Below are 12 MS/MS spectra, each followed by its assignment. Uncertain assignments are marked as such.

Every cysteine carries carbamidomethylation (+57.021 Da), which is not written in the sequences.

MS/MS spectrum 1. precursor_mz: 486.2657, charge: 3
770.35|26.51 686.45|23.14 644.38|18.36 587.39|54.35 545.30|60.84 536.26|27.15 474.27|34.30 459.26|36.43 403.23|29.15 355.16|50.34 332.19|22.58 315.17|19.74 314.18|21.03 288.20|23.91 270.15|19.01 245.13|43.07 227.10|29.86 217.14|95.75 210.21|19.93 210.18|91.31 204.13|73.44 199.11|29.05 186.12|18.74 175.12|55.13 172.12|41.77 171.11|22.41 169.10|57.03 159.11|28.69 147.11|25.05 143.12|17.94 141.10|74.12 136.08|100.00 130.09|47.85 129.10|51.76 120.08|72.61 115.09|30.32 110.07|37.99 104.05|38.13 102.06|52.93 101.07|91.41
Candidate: unassigned

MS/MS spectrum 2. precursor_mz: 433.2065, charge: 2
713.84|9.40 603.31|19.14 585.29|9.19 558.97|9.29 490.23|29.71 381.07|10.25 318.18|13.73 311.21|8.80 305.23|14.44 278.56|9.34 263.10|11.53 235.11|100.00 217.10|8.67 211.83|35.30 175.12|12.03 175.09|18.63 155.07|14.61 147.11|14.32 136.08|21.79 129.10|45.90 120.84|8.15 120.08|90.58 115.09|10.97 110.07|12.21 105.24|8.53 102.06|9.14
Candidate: DFIGDNGK
P(correct): 80%
Assignments: 235.11 -> a2, 120.08 -> imm F, 129.10 -> y1-H2O, 490.23 -> y5, 603.31 -> y6, 147.11 -> y1, 318.18 -> y3, 263.10 -> b2, 585.29 -> y6-H2O

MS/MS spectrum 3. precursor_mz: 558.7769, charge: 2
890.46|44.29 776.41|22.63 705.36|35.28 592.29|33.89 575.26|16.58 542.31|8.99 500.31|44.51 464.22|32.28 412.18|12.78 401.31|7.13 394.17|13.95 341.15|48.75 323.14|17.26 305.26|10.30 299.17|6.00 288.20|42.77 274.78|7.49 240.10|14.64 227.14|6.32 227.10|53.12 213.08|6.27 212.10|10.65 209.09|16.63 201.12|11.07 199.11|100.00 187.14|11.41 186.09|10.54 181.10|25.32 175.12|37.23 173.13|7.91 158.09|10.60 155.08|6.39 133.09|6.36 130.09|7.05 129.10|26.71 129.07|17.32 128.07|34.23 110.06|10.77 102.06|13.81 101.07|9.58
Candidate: unidentified

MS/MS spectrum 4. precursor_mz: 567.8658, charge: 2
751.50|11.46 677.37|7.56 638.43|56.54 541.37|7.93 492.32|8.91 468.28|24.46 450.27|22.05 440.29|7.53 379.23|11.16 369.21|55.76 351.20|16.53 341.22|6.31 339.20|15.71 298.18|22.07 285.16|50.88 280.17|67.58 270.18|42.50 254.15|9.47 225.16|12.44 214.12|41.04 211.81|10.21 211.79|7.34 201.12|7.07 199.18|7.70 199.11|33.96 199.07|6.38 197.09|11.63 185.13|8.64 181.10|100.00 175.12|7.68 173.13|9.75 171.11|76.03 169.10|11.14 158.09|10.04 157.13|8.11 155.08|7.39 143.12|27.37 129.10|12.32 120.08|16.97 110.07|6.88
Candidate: VNAVIPPLALK
P(correct): 90%
Assignments: 638.43 -> y6, 285.16 -> b3, 214.12 -> b2, 129.10 -> y1-H2O, 197.09 -> b2-NH3, 751.50 -> y7, 379.23 -> internal-PPLA, 492.32 -> internal-PPLAL, 541.37 -> y5

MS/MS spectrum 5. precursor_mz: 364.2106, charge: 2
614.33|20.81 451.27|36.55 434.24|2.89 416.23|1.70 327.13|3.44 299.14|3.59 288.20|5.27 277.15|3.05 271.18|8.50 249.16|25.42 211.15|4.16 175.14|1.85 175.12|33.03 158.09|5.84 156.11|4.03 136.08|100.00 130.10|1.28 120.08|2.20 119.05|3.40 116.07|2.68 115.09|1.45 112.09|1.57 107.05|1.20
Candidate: no confident match

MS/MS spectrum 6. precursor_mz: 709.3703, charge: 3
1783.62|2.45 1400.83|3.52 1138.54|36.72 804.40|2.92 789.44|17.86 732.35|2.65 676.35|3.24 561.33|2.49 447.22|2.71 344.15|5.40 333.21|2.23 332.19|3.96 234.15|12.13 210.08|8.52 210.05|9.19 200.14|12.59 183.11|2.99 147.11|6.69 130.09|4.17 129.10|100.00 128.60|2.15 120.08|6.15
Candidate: no reliable match

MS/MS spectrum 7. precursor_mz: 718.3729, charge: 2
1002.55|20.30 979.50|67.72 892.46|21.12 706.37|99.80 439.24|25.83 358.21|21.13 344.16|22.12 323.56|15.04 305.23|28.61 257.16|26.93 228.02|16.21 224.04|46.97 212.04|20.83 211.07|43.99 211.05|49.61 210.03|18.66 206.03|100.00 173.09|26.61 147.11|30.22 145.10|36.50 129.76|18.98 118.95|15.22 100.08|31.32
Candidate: ATGGGLSSVGGGSSTIK
P(correct): 90%
Assignments: 706.37 -> y8, 979.50 -> y11, 145.10 -> a2, 147.11 -> y1, 173.09 -> b2, 439.24 -> b6-H2O, 344.16 -> b5, 892.46 -> y10

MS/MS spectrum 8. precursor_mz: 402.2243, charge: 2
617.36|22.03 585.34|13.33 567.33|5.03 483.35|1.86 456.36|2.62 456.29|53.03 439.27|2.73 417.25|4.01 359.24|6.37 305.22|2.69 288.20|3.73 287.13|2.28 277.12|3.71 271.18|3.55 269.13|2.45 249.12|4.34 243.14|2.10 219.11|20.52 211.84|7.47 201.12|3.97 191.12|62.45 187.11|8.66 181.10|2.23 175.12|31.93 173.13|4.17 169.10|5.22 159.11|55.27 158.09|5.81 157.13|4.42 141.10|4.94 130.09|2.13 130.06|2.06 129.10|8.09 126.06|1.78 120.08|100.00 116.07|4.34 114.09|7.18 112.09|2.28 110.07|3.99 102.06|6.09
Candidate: AFEPALR
P(correct): 90%
Assignments: 120.08 -> imm F, 191.12 -> a2, 456.29 -> y4, 175.12 -> y1, 219.11 -> b2, 585.34 -> y5, 359.24 -> y3, 102.06 -> imm E, 158.09 -> y1-NH3, 169.10 -> internal-PA, 567.33 -> y5-H2O, 141.10 -> internal-PA-CO, 249.12 -> internal-FE-CO, 288.20 -> y2, 277.12 -> internal-FE, 271.18 -> y2-NH3, 439.27 -> y4-NH3, 112.09 -> imm R-NH3

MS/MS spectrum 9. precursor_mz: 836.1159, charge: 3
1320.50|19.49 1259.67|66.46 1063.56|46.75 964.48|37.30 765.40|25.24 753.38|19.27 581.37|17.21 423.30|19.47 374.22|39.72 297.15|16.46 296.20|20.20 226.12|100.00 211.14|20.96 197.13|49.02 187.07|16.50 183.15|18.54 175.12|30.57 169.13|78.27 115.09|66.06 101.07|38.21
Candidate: ADGADPLLVVAPQPVVQAYLDAQR
P(correct): 90%
Assignments: 1259.67 -> y11, 1063.56 -> y9, 374.22 -> y3, 101.07 -> imm Q, 964.48 -> y8, 175.12 -> y1, 765.40 -> y6, 296.20 -> internal-PVV, 423.30 -> internal-PLLV, 753.38 -> b8, 187.07 -> b2

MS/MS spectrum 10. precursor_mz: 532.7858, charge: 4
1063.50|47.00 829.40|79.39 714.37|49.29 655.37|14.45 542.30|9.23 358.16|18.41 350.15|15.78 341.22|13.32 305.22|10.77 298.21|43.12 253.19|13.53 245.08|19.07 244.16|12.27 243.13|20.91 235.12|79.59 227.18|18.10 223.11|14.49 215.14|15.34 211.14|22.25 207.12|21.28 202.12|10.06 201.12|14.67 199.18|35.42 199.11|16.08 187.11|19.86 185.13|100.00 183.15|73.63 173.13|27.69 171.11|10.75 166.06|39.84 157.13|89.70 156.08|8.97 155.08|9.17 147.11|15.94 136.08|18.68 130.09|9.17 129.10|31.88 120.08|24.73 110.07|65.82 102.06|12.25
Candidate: unknown

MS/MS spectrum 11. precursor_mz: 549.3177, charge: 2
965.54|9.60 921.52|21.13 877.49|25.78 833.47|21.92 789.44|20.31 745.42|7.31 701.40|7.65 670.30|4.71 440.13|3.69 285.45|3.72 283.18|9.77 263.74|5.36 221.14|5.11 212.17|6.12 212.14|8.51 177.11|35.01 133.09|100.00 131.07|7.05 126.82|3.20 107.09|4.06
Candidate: none found

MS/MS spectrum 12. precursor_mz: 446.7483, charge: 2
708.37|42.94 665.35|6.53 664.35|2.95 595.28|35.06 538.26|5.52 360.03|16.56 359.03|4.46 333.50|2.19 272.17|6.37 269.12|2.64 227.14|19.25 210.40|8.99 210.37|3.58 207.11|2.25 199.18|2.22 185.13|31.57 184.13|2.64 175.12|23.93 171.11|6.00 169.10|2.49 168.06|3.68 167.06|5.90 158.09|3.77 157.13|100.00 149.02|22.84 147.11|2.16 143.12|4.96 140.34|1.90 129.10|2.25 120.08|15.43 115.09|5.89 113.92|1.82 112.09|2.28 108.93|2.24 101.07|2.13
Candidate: AILGSFER
P(correct): 80%
Assignments: 157.13 -> a2, 708.37 -> y6, 595.28 -> y5, 185.13 -> b2, 175.12 -> y1, 120.08 -> imm F, 171.11 -> internal-LG, 538.26 -> y4, 143.12 -> internal-LG-CO, 158.09 -> y1-NH3, 112.09 -> imm R-NH3

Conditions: In terms of species, the sample is from Cupriavidus necator H16. The proteins had been digested by trypsin. Measured on Q Exactive HF. Peaks come from MaxQuant's processed lists, in which most multiply charged fragments are given as 1+.